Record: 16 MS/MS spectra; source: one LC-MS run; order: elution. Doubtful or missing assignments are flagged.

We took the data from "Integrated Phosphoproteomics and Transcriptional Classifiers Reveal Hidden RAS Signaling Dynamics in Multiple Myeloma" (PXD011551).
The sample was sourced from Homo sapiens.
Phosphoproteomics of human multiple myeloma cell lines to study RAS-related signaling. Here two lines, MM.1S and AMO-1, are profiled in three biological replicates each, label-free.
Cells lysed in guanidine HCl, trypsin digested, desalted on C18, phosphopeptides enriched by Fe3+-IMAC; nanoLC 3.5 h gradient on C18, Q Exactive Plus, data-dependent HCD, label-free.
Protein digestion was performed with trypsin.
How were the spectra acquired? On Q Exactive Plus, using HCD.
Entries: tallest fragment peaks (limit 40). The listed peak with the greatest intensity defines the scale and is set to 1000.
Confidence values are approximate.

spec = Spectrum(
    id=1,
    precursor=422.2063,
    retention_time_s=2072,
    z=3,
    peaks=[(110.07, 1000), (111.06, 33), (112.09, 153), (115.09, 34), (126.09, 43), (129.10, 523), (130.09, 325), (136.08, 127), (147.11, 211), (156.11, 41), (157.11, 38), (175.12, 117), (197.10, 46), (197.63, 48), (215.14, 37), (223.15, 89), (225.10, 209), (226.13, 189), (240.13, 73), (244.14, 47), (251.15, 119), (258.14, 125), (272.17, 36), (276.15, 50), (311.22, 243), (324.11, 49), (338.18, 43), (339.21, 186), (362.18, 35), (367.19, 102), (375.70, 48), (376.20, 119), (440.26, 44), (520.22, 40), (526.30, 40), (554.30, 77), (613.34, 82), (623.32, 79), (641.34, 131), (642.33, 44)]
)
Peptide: RS[+79.9663]LTNSHLEK (0.90); else RSLT[+79.9663]NSHLEK (0.05)
Backbone bonds with an ion: 5 of 9
Explained peaks for the leading candidate: imm. H (110.07), y1-H2O (129.10), y1-NH3 (130.09), y1 (147.11), internal-SH (225.10), b2-H3PO4 (226.13), b3-H3PO4 (339.21), imm. R-NH3 (112.09), b6-H3PO4 (641.34), y2-H2O (258.14), internal-HL (251.15), internal-HL-CO (223.15), y5 (613.34), b5-H3PO4 (554.30), y2 (276.15), b2 (324.11), internal-SH-CO (197.10), b4-H3PO4 (440.26), internal-SHL (338.18), y4 (526.30), b4-H2O (520.22), internal-LT (215.14)

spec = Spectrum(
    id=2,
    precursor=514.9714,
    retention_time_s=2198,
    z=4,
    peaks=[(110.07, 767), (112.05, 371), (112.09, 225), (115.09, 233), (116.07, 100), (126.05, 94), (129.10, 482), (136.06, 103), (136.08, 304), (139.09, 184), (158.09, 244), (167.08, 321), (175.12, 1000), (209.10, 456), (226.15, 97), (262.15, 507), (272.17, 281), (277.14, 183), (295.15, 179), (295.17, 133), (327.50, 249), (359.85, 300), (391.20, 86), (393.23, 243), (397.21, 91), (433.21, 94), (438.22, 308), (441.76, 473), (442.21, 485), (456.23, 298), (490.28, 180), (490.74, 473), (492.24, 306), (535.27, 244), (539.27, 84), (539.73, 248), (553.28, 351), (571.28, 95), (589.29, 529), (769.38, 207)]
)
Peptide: HASSS[+79.9663]PES[+79.9663]PKPAPAPGSHR (0.35); else HAS[+79.9663]SSPES[+79.9663]PKPAPAPGSHR (0.05); else HASS[+79.9663]SPES[+79.9663]PKPAPAPGSHR (0.05); else HASS[+79.9663]S[+79.9663]PESPKPAPAPGSHR (0.05)
Explained peaks for the leading candidate: y1 (175.12), imm. H (110.07), b2 (209.10), y5 (553.28), y4-H2O (438.22), y4 (456.23), y1-NH3 (158.09), y5-H2O (535.27), imm. R-NH3 (112.09), y5^2 (277.14), y2-NH3 (295.15)

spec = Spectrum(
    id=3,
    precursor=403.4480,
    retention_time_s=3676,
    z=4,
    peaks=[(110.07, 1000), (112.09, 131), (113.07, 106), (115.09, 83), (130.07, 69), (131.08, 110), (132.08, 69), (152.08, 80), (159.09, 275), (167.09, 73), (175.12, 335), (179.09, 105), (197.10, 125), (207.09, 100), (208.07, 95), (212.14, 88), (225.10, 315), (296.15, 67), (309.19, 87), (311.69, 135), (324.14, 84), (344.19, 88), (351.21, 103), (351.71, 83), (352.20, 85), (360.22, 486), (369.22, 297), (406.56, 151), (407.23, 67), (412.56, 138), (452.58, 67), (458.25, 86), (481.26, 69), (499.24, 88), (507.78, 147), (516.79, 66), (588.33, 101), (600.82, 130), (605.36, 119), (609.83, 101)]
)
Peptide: ASHWSRS[+79.9663]PPRPPR (0.50); else ASHWS[+79.9663]RSPPRPPR (0.20); else AS[+79.9663]HWSRSPPRPPR (0.20)
Explained peaks for the leading candidate: imm. H (110.07), y6^2 (360.22), y1 (175.12), internal-SH (225.10), y3 (369.22), imm. W (159.09), y5^2 (311.69), imm. R-NH3 (112.09), internal-SH-CO (197.10), y5-NH3 (605.36), a2 (131.08), y3-H2O (351.21), internal-SH-H2O (207.09), y3-NH3 (352.20), internal-HW (324.14), y6-NH3^2 (351.71), internal-HW-CO (296.15)

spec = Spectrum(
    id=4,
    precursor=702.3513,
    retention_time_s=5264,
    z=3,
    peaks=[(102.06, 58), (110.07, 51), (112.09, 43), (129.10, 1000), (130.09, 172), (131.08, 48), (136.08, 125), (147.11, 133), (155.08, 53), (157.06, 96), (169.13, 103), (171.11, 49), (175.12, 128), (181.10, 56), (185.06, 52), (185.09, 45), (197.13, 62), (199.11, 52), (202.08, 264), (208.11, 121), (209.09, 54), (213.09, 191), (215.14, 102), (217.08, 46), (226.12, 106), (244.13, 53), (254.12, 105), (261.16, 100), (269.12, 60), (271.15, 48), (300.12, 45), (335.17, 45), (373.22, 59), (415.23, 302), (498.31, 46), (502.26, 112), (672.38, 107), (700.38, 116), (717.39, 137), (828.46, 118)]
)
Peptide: NRVGVSSKPDSS[+79.9663]PVLSPGNK (0.65); else NRVGVSSKPDS[+79.9663]SPVLSPGNK (0.20)
Explained peaks for the leading candidate: y1-H2O (129.10), y4 (415.23), y1-NH3 (130.09), y1 (147.11), b8 (828.46), b7 (700.38), y5 (502.26), a7 (672.38), b2-NH3 (254.12), y2 (261.16), internal-PGN (269.12), y2-NH3 (244.13), y2^2 (131.08), b2 (271.15), internal-PDS (300.12), imm. R-NH3 (112.09)

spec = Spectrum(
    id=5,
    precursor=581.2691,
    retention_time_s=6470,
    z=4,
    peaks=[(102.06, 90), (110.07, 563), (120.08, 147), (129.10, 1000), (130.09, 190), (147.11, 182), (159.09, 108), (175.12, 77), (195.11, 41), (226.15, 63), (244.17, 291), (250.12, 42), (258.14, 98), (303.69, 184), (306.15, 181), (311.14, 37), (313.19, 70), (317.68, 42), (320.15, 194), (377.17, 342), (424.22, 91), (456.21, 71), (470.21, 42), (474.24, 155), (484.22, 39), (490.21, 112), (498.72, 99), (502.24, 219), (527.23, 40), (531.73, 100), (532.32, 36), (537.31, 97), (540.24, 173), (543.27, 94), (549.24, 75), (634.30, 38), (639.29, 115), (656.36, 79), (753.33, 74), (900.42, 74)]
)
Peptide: RGGSGSHNWGTVKDELTES[+79.9663]PK (0.95); else RGGSGSHNWGTVKDELT[+79.9663]ESPK (0.05)
Backbone bonds with an ion: 8 of 20
Explained peaks for the leading candidate: y1-H2O (129.10), imm. H (110.07), b8^2 (377.17), y2 (244.17), b6 (502.24), b7^2 (320.15), y1-NH3 (130.09), y1 (147.11), b11-H2O^2 (540.24), a6 (474.24), b7 (639.29), b10-NH3^2 (490.21), imm. W (159.09), b10^2 (498.72), internal-GTV (258.14), y5-H3PO4 (543.27), imm. E (102.06), y6-H3PO4 (656.36), b11^2 (549.24), b8 (753.33), y8-H3PO4 (900.42), y3-H3PO4 (313.19), y2-H2O (226.15), b9^2 (470.21), b6-H2O (484.22), b7-H2O^2 (311.14)

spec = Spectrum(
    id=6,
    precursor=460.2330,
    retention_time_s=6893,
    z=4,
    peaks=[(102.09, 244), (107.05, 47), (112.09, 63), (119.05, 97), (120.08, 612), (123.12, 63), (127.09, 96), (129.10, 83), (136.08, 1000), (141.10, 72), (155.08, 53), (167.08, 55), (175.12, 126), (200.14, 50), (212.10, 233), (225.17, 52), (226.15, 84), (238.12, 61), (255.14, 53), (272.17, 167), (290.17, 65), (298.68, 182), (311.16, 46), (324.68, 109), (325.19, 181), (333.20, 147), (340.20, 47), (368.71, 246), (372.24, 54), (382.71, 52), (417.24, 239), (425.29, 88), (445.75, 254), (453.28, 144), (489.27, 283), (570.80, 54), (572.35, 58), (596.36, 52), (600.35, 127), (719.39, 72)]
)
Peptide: KPNIFYSGPAS[+79.9663]PARPR (0.99)
Backbone bonds with an ion: 8 of 15
Explained peaks: imm. Y (136.08), imm. F (120.08), y10-H3PO4^2 (489.27), y9-H3PO4^2 (445.75), y7-H3PO4^2 (368.71), y8-H3PO4^2 (417.24), internal-PN (212.10), y5^2 (298.68), internal-PNI (325.19), y2 (272.17), y6-H3PO4^2 (333.20), b4 (453.28), b5 (600.35), y1 (175.12), internal-GP-CO (127.09), a4 (425.29), b2 (226.15), y5-NH3^2 (290.17), imm. R-NH3 (112.09), a5 (572.35), y11-H3PO4^2 (570.80), y2-NH3 (255.14), internal-GP (155.08), y5 (596.36), b3 (340.20), y8^3 (311.16)

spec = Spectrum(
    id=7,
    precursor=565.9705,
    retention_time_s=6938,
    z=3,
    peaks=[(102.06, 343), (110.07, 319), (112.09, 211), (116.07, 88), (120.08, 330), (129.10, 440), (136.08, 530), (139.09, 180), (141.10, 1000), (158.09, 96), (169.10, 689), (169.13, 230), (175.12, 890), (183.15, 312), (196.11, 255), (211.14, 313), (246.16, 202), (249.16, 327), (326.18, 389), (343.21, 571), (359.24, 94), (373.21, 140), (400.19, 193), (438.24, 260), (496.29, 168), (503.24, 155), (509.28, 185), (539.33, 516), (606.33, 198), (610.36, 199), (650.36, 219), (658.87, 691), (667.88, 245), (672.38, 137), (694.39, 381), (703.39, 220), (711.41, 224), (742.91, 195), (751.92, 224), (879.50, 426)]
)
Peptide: LPAPTRT[+79.9663]PATAPVPAR (0.75); else LPAPT[+79.9663]RTPATAPVPAR (0.25)
Explained peaks for the leading candidate: internal-PA-CO (141.10), y1 (175.12), y13-H3PO4^2 (658.87), internal-PA (169.10), y3 (343.21), y5 (539.33), y9 (879.50), y3-NH3 (326.18), y7-NH3 (694.39), b2 (211.14), a2 (183.15), y7 (711.41), imm. R-NH3 (112.09), y2 (246.16), y15-H3PO4^2 (742.91), y1-NH3 (158.09)

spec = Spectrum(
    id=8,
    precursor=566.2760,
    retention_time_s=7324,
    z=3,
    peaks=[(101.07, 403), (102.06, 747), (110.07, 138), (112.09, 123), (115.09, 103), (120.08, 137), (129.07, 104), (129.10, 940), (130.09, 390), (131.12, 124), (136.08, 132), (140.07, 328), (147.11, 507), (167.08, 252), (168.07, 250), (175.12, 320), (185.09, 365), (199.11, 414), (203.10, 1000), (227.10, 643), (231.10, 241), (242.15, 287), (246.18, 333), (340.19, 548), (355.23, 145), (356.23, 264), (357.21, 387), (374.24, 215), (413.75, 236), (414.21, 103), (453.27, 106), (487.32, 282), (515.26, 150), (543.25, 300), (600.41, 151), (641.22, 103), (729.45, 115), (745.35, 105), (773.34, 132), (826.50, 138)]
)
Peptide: TES[+79.9663]RSTEPELIQVK (0.55); else TESRS[+79.9663]TEPELIQVK (0.35); else TESRST[+79.9663]EPELIQVK (0.05)
Explained peaks for the leading candidate: a2 (203.10), y1-H2O (129.10), imm. E (102.06), internal-EP (227.10), internal-PEL (340.19), y1 (147.11), internal-EP-CO (199.11), imm. Q (101.07), y1-NH3 (130.09), y3-NH3 (357.21), y2 (246.18), b5-H3PO4 (543.25), internal-IQ (242.15), y4 (487.32), y3-H2O (356.23), b2 (231.10), y7^2 (413.75), y3 (374.24), y5 (600.41), internal-LIQ (355.23), y7 (826.50), b7-H3PO4 (773.34), imm. R-NH3 (112.09), y6 (729.45), internal-PELI (453.27), b5 (641.22)

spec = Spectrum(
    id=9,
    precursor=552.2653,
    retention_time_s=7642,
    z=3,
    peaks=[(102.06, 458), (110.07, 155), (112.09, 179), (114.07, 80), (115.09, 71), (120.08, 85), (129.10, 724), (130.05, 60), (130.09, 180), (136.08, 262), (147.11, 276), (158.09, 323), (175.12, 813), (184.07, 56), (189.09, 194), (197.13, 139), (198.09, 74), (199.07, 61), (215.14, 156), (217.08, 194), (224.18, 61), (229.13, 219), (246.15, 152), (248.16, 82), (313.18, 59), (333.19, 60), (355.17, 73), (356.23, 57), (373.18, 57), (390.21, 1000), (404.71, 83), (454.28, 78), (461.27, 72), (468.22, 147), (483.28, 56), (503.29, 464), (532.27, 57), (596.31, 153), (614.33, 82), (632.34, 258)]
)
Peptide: KLNSGGGLS[+79.9663]EELGSAR (0.70); else KLNS[+79.9663]GGGLSEELGSAR (0.25)
Explained peaks for the leading candidate: y4 (390.21), y1 (175.12), y5 (503.29), imm. E (102.06), y1-NH3 (158.09), y6 (632.34), y2-NH3 (229.13), imm. R-NH3 (112.09), b7-H2O (596.31), y2 (246.15), b7 (614.33), b2-H2O (224.18), y3 (333.19), b3 (356.23), y4-NH3 (373.18)

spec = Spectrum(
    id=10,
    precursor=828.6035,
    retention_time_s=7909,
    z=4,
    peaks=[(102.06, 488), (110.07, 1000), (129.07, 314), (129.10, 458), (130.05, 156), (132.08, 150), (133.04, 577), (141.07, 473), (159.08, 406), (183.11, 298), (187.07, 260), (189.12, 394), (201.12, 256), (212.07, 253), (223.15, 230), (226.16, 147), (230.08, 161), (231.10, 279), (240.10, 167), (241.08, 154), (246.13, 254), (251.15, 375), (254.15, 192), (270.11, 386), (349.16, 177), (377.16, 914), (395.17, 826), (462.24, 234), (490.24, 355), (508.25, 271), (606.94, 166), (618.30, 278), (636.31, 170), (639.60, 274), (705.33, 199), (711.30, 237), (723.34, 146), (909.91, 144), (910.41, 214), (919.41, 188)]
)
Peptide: EQHLQSPKEC[+57.0215]RTSAS[+79.9663]DVDADNNC[+57.0215]LGTEVA (0.20); else EQHLQSPKEC[+57.0215]RTS[+79.9663]ASDVDADNNC[+57.0215]LGTEVA (0.20); else EQHLQSPKEC[+57.0215]RT[+79.9663]SASDVDADNNC[+57.0215]LGTEVA (0.10); else EQHLQS[+79.9663]PKEC[+57.0215]RTSASDVDADNNC[+57.0215]LGTEVA (0.05)
Explained peaks for the leading candidate: imm. H (110.07), b3-H2O (377.16), b3 (395.17), imm. C(cam) (133.04), a1 (102.06), internal-SA-H2O (141.07), internal-SA (159.08), y2 (189.12), internal-HL (251.15), b4-H2O (490.24), internal-TE (231.10), b5-H2O (618.30), b4 (508.25), internal-DA (187.07), internal-HL-CO (223.15), b6-H2O (705.33), b5 (636.31), b2-H2O (240.10), internal-DN (230.08), b2-NH3 (241.08), internal-PK (226.16), b6 (723.34)

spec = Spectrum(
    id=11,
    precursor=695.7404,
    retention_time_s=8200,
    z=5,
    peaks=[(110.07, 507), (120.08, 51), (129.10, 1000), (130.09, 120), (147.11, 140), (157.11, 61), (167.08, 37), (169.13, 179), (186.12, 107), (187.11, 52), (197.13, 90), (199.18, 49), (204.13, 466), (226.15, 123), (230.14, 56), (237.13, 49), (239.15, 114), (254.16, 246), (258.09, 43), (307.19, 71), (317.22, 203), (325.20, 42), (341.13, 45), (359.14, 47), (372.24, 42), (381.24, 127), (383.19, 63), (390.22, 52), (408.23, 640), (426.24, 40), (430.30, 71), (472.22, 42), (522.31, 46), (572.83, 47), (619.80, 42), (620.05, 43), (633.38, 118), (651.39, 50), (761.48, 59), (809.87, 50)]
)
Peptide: RPAT[+79.9663]PKKPVGEVHSQFSTGHANS[+79.9663]PC[+57.0215]TIIIGK (0.50); else RPAT[+79.9663]PKKPVGEVHS[+79.9663]QFSTGHANSPC[+57.0215]TIIIGK (0.10); else RPAT[+79.9663]PKKPVGEVHSQFS[+79.9663]TGHANSPC[+57.0215]TIIIGK (0.10); else RPAT[+79.9663]PKKPVGEVHSQFSTGHANSPC[+57.0215]T[+79.9663]IIIGK (0.05)
Explained peaks for the leading candidate: y1-H2O (129.10), b4-H3PO4 (408.23), imm. H (110.07), y2 (204.13), b2 (254.16), y3 (317.22), internal-PV-CO (169.13), y1 (147.11), b7-H3PO4^2 (381.24), internal-PK (226.15), y1-NH3 (130.09), b6-H3PO4 (633.38), y2-H2O (186.12), internal-PV (197.13), b3-H2O (307.19), y4 (430.30), internal-PVGE (383.19), b7-H3PO4 (761.48), y2-NH3 (187.11), imm. F (120.08), y15-NH3^2 (809.87), b2-NH3 (237.13), internal-PC[+57.0215]T (359.14), internal-PC[+57.0215]T-H2O (341.13), internal-PC[+57.0215] (258.09), b3 (325.20), internal-PC[+57.0215]TI (472.22)

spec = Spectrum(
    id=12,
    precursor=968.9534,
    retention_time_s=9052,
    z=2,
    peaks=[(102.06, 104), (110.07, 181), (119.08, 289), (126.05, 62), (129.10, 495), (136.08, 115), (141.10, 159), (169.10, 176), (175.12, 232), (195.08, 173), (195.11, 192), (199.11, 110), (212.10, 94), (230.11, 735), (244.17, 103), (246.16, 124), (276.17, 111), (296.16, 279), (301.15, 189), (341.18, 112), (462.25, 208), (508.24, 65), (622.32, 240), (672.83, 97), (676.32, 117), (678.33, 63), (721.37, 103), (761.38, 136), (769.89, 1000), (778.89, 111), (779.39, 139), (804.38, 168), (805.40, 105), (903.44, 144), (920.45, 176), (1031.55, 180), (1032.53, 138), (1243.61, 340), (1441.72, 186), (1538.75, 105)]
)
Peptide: TQAPPTPDKVQMT[+79.9663]WTR (0.99)
Backbone bonds with an ion: 5 of 15
Explained peaks: y13-H3PO4^2 (769.89), b2 (230.11), y10-H3PO4 (1243.61), internal-PPT (296.16), y10-H3PO4^2 (622.32), y1 (175.12), y3 (462.25), internal-PP (195.11), b3 (301.15), y12-H3PO4 (1441.72), y8-H3PO4 (1031.55), internal-AP (169.10), y6-H3PO4 (804.38), internal-AP-CO (141.10), y7-H3PO4 (903.44), b7-NH3 (676.32), internal-PDK (341.18), y2 (276.17), internal-PT (199.11), y12-H3PO4^2 (721.37), y11-H3PO4^2 (672.83), b2-H2O (212.10), internal-PPTPD (508.24)

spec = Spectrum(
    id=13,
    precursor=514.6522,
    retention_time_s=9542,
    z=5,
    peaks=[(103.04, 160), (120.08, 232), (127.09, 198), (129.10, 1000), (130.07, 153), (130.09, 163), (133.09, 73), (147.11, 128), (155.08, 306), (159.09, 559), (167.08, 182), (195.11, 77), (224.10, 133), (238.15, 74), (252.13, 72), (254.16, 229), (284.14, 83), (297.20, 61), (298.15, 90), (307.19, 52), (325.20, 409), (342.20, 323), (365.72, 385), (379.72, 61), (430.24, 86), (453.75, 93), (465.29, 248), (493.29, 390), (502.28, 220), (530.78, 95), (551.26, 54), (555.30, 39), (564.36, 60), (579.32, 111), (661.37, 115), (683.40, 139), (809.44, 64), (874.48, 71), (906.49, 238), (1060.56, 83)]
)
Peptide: RPAPAVS[+79.9663]PGSWKPGPPGS[+79.9663]PRPWK (0.98)
Backbone bonds with an ion: 8 of 22
Explained peaks: y1-H2O (129.10), imm. W (159.09), b3 (325.20), b5 (493.29), y5^2 (342.20), internal-PG (155.08), a5 (465.29), y8-H3PO4 (906.49), b2 (254.16), y9-H3PO4^2 (502.28), internal-PG-CO (127.09), y1-NH3 (130.09), y5 (683.40), y1 (147.11), b7-H3PO4 (661.37), y11-H3PO4^2 (579.32), y10-H3PO4^2 (530.78), y8-H3PO4^2 (453.75), y3 (430.24), y10-H3PO4 (1060.56), y6^3 (284.14), internal-PP (195.11), internal-PGP (252.13), y7-H3PO4 (809.44), a3 (297.20), b8-H3PO4^2 (379.72), y9^2 (551.26), b3-H2O (307.19)

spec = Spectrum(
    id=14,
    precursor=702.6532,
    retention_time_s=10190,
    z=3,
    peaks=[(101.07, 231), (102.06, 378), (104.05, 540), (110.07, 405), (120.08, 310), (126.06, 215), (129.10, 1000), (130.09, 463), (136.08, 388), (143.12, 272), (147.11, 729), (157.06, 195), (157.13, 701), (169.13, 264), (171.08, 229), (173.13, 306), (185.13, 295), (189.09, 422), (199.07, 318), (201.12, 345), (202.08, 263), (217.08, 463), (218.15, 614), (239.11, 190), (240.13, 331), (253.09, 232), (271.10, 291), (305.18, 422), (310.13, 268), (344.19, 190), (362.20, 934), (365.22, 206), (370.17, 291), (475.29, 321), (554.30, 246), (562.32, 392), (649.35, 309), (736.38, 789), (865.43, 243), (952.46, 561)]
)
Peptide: ALSNS[+79.9663]VSNMGLSESSSLGSAK (0.50); else ALS[+79.9663]NSVSNMGLSESSSLGSAK (0.25); else ALSNSVS[+79.9663]NMGLSESSSLGSAK (0.20)
Explained peaks for the leading candidate: y1-H2O (129.10), y4 (362.20), y8 (736.38), y1 (147.11), a2 (157.13), y2 (218.15), y10 (952.46), imm. M (104.05), y1-NH3 (130.09), internal-SE (217.08), internal-SE-CO (189.09), y3 (305.18), y6 (562.32), imm. E (102.06), y2-NH3 (201.12), y5 (475.29), internal-SE-H2O (199.07), y7 (649.35), b2 (185.13), internal-SN (202.08), y9 (865.43), y4-H2O (344.19)

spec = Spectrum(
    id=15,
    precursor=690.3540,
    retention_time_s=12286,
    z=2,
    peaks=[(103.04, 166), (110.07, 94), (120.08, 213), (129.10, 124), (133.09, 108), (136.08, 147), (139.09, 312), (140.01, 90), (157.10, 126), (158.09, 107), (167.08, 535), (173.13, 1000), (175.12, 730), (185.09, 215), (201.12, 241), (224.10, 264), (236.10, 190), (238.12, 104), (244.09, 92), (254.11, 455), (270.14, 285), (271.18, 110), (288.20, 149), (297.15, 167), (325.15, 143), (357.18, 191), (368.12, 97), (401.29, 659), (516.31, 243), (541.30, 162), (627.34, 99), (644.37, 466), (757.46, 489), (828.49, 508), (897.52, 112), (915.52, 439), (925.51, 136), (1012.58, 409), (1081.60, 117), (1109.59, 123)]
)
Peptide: SIS[+79.9663]PSALQDLLR (0.99)
Backbone bonds with an ion: 10 of 11
Explained peaks: a2 (173.13), y1 (175.12), y3 (401.29), internal-PS-H2O (167.08), y7 (828.49), y6 (757.46), y5 (644.37), y8 (915.52), y9 (1012.58), b3-H3PO4 (270.14), y4 (516.31), b2 (201.12), internal-PS (185.09), internal-LQD (357.18), y10-H3PO4^2 (541.30), y2 (288.20), internal-PS-CO (157.10), y10-H3PO4 (1081.60), y8-H2O (897.52), y2-NH3 (271.18), y1-NH3 (158.09), y5-NH3 (627.34), b3 (368.12), internal-QD (244.09)

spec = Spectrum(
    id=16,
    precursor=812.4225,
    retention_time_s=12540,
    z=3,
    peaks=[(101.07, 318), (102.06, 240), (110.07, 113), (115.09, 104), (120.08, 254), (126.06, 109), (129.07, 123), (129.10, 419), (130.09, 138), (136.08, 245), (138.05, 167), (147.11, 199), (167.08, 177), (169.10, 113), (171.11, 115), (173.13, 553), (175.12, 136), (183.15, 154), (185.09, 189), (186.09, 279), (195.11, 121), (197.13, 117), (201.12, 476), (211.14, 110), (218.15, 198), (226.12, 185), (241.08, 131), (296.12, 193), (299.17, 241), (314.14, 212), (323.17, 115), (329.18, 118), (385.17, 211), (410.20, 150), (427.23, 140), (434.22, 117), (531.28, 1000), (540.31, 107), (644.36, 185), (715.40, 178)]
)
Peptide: TVLGQQILGQLDSSS[+79.9663]LALPSEAK (0.30); else TVLGQQILGQLDS[+79.9663]SSLALPSEAK (0.30); else TVLGQQILGQLDSS[+79.9663]SLALPSEAK (0.30)
Explained peaks for the leading candidate: y5 (531.28), a2 (173.13), b2 (201.12), y1-H2O (129.10), imm. Q (101.07), internal-LGQ (299.17), imm. E (102.06), internal-PSE (314.14), internal-PSEA (385.17), y1 (147.11), y2 (218.15), internal-PSE-H2O (296.12), y6 (644.36), y7 (715.40), internal-LGQQ (427.23), y1-NH3 (130.09), y3-H2O (329.18), y4 (434.22)